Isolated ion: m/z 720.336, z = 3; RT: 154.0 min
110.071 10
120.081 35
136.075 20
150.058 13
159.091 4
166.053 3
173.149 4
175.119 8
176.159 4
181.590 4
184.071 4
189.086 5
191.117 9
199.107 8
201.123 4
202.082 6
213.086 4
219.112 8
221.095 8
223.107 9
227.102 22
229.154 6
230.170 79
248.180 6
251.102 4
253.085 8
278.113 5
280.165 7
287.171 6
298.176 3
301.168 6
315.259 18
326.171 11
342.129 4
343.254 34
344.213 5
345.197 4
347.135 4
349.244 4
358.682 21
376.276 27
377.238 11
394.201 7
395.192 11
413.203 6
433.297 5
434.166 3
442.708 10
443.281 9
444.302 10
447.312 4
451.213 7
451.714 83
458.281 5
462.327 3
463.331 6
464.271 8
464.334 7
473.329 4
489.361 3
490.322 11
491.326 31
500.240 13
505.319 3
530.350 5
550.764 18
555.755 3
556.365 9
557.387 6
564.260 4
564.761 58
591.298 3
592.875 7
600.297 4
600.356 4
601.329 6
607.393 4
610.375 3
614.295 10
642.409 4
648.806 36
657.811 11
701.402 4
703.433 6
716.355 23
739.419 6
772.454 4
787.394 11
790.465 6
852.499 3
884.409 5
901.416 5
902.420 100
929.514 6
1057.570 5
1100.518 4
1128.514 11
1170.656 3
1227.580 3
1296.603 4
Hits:
- [TMT6plex]-FSHDADPEVSYNSIFAM, 0.99
Modifications: a TMT 6/10/11-plex tag on the N-terminus; Formula: C94[13C]4H140N21[15N]O31S; Matched intensity: 64%; Backbone bonds with an ion: 12 of 16; Neutral mass: 2157.986 Da; Specificity: one end was not made by the enzyme
Peak identities: 110.071 is H immonium; 120.081 is F immonium; 136.075 is Y immonium; 150.058 is y1; 184.071 is int NS-H2O; 191.117 is int FA-CO; 199.107 is int PE-CO; 201.123 is int SI; 202.082 is int NS; 213.086 is int DP; 219.112 is int FA; 221.095 is y2; 223.107 is int SY-CO; 227.102 is int PE; 230.170 is whole tag; 251.102 is int SY; 278.113 is int YN; 301.168 is b3++; 326.171 is int PEV; 342.129 is int DPE; 349.244 is a1; 358.682 is b4++; 377.238 is b1; 394.201 is b5++; 413.203 is int PEVS; 442.708 is b6-H2O++; 451.714 is b6++; 464.271 is b2; 500.240 is b7++; 555.755 is b8-H2O++; 564.761 is b8++; 601.329 is b3; 614.295 is b9++; 648.806 is b10-H2O++; 657.811 is b10++; 716.355 is b4; 787.394 is b5; 884.409 is b6-H2O; 902.420 is b6; 1100.518 is a8; 1128.514 is b8; 1227.580 is b9; 1296.603 is b10-H2O

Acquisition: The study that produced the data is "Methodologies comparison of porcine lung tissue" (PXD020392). Organism: Sus scrofa domesticus. Experimental condition: material: lung tissue; tmt mix: control and hydrogen sulfide inhalation lung samples; fraction: fraction 4. enzyme=trypsin. Mass spectrometer Orbitrap Fusion Lumos, fragmentation HCD.